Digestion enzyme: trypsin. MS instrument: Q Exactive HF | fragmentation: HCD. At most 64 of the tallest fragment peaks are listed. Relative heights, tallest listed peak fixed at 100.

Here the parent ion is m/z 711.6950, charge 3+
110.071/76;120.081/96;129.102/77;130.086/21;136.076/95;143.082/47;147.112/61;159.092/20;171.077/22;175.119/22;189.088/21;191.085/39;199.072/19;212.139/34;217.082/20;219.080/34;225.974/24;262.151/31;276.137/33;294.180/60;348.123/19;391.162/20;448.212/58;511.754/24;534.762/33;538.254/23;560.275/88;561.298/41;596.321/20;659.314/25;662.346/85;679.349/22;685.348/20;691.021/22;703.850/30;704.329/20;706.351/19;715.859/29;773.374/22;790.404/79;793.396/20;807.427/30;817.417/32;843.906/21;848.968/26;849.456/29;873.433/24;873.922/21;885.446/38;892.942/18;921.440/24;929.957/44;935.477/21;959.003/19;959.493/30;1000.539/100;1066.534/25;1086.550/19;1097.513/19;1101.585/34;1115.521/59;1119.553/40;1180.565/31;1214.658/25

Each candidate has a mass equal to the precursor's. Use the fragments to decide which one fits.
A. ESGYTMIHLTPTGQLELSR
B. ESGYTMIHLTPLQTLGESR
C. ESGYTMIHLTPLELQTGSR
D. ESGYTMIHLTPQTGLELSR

The answer is ESGYTMIHLTPLQTLGESR, option B.

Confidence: 0.99
Peak assignments: 110.071 [Imm-H], 136.076 [Imm-Y], 175.119 [y1+], 189.088 [a2+], 199.072 [b2-H2O+], 217.082 [b2+], 262.151 [y2+], 448.212 [y4+], 561.298 [y5+], 662.346 [y6+], 773.374 [y7-NH3+], 790.404 [y7+], 848.968 [y15++], 959.003 [y17++], 1000.539 [y9+], 1101.585 [y10+], 1115.521 [b10-H2O+], 1214.658 [y11+]
Probable co-eluting peptide: M(+15.99)KLEADLHNMQGLVEDFK, charge 3, m/z 712.01; its peaks: 147.112 [y1+], 276.137 [b2+], 294.180 [y2+], 538.254 [y4+], 704.329 [b6+], 807.427 [y7+], 817.417 [b7+], 935.477 [y8+], 1180.565 [y10+]